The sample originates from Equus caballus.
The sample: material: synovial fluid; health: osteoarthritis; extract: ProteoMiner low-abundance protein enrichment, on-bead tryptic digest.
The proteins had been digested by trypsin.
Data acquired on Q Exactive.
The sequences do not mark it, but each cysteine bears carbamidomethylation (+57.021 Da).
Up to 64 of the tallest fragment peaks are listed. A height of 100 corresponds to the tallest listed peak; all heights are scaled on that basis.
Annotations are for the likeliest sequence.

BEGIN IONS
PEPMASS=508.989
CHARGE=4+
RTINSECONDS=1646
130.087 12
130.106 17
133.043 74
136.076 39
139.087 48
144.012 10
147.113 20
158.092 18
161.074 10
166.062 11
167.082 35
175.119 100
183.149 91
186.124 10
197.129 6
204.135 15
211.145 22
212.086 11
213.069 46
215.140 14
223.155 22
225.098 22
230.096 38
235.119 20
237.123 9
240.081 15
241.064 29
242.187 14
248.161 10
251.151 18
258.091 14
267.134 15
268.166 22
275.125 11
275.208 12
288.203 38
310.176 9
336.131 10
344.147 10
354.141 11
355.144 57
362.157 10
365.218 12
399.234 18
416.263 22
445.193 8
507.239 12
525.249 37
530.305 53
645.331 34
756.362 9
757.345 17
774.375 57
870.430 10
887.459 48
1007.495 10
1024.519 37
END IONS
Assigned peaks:
175.12  y1
288.20  y2
416.26  y3
530.31  y4
645.33  y5
774.38  y6
887.46  y7
1024.52  y8
258.09  b2
355.14  b3
525.25  b5
158.09  y1-NH3
399.23  y3-NH3
756.36  y6-H2O
757.35  y6-NH3
870.43  y7-NH3
1007.50  y8-NH3
240.08  b2-H2O
507.24  b5-H2O
133.04  a1
230.10  a2
183.15  internal-PI-CO
211.15  internal-PI
223.16  internal-HI-CO
225.10  internal-SH
251.15  internal-HI
268.17  internal-PIG
275.13  internal-HH
336.13  internal-ESH-H2O
344.15  internal-SHH-H2O
354.14  internal-ESH
362.16  internal-SHH
365.22  internal-PPIG
Rank 1: CPPIGMESHHIEDNQIR (confidence 99%)
Modified residues: only the fixed ones
Formula: C84H133N27O28S2
Share of listed intensity explained: 70%
Backbone bonds with an ion: 11 of 16
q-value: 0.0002
Source protein: Adipocyte enhancer-binding protein 1 (AEBP1, F7C2Y5)
Protein positions: 391-407
Taxon: Equus caballus
Neutral mass: 2031.927 Da
Residues whose order the peaks leave open: C1-P2, I4-G5, M6-H9